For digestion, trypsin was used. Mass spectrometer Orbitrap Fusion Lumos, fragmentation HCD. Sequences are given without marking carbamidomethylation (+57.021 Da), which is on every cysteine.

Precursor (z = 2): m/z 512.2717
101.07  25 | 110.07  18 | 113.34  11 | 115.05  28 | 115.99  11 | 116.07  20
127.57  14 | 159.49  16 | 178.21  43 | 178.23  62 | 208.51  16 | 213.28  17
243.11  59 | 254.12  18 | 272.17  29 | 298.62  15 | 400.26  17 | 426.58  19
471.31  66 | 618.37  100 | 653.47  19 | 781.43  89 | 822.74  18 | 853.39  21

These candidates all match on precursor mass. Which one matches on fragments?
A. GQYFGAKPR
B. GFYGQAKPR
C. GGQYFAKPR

Best fit: C

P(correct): 0.99
Annotation: {"immonium Q": 101.07, "b2": 115.05, "b3": 243.11, "y2": 272.17, "y3": 400.26, "y4": 471.31, "y5": 618.37, "y6": 781.43}